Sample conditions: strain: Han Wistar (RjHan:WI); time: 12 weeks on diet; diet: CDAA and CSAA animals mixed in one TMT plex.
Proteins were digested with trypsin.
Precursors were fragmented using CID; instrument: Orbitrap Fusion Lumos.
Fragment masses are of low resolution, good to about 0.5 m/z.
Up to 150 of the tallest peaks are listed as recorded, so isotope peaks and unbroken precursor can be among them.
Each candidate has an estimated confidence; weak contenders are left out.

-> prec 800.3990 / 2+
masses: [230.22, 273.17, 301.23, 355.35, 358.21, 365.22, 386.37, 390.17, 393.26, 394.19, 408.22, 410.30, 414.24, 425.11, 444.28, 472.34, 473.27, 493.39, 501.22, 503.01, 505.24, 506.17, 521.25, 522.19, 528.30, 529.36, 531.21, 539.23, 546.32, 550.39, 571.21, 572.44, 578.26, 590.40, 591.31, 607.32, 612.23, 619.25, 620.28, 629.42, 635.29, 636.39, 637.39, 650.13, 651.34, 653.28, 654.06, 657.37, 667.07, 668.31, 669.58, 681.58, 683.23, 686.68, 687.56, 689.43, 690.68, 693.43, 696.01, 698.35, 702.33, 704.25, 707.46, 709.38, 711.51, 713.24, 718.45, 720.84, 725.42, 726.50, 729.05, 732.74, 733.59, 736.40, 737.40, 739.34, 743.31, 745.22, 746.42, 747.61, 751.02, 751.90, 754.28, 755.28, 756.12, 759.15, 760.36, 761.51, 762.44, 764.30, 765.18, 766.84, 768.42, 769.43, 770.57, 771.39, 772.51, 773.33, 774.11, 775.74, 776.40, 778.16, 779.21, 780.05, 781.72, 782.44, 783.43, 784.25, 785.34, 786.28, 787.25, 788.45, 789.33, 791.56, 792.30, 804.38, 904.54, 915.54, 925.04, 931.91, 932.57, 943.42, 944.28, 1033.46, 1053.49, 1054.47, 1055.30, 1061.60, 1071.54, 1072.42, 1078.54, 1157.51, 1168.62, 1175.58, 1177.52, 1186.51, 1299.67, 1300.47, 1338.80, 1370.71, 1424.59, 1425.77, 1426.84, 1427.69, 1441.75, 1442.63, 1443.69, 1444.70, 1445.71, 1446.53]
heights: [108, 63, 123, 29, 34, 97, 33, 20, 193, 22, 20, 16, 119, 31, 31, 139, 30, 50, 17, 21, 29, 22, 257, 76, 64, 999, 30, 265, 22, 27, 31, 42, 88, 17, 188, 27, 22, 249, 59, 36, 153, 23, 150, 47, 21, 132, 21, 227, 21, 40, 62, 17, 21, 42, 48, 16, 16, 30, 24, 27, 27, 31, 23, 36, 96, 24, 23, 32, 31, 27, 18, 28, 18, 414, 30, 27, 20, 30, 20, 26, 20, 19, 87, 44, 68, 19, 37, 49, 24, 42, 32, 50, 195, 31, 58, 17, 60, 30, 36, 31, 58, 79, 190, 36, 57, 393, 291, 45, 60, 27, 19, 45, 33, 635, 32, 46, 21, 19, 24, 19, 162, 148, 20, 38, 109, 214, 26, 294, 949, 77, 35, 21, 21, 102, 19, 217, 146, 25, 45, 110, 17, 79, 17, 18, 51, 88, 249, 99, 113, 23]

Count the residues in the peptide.
Length: 11 residues.

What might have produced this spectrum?
[TMT6plex]-ALDQFQENYSR, 99%

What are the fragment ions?
y4 at 539.23, y5 at 668.31, y7 at 943.42, y7^2 at 472.34, y8 at 1071.54, y9 at 1186.51, y10 at 1299.67, b1 at 301.23, b2 at 414.24, b3 at 529.36, b4 at 657.37, b6 at 932.57, b7 at 1061.60, b8 at 1175.58, b9 at 1338.80, b10 at 1425.77, y4-H2O at 521.25, y8-H2O at 1053.49, y8-NH3 at 1054.47, y9-H2O at 1168.62, b6-NH3 at 915.54, a1 at 273.17, a2 at 386.37, a4 at 629.42, a6 at 904.54, precursor-H2O^2 at 791.56, y7 iso1 at 944.28, y8-NH3 iso1 at 1055.30, y8 iso1 at 1072.42, b10 iso1 at 1426.84

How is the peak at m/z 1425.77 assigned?
Identity of m/z 1425.77: b10 - the first 10 residues (ALDQFQENYS), charge 1+.